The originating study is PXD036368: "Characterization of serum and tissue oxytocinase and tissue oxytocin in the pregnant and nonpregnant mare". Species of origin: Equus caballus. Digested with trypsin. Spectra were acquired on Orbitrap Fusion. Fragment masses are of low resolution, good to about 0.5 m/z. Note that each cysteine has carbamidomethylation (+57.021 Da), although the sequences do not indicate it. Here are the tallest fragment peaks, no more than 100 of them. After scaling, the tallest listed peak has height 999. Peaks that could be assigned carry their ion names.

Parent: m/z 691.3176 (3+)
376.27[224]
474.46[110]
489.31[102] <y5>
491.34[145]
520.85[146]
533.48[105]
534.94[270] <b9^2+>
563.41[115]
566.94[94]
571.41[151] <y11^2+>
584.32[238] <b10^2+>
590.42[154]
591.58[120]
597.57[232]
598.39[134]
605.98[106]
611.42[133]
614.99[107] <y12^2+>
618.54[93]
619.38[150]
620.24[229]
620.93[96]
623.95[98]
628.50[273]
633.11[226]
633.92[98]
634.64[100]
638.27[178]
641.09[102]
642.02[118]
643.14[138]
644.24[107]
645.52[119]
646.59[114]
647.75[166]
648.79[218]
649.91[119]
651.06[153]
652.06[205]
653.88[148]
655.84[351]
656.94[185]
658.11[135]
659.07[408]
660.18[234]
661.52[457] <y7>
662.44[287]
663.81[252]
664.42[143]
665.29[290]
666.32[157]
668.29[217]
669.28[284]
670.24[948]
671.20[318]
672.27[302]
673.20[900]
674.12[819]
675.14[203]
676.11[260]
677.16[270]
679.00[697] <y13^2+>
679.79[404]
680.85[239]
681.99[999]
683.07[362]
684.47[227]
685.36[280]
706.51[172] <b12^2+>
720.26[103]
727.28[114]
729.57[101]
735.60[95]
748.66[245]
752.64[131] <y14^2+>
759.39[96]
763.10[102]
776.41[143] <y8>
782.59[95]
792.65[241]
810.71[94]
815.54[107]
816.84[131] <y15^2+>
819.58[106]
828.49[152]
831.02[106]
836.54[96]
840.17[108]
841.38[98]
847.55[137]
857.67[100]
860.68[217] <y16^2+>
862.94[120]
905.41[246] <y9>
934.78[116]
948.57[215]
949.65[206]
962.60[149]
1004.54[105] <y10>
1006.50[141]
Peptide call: [-17.0265]-QQLSEM[+15.9949]KSHVEDGDVAGSR
Match confidence: 99%
Mods: cyclisation to pyroglutamate on the N-terminus and oxidation on M6; Elemental formula: C83H134N26O34S; Monoisotopic mass: 2070.9276 Da; Intensity explained: 15%; Neutral mass: 2070.931 Da